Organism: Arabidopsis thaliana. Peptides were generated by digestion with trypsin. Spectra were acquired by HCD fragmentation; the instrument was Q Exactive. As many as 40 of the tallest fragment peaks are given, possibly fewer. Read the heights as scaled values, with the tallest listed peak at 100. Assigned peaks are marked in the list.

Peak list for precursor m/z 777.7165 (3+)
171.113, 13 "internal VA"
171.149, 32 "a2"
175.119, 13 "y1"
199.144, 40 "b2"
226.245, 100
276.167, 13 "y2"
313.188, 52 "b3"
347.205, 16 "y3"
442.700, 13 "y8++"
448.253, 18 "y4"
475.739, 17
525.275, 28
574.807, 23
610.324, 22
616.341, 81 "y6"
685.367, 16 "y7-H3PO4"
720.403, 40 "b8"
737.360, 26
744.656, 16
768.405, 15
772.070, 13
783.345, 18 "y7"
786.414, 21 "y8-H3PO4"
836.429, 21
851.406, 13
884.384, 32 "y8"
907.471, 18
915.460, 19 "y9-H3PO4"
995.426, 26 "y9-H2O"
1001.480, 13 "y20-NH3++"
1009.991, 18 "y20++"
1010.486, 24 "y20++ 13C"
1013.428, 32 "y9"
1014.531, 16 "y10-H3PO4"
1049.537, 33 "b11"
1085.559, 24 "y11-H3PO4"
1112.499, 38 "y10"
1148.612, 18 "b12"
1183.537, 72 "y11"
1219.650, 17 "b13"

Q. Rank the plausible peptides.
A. VVNPPAAATNNVAVETS(+79.97)PATATR
Assignment confidence: 0.99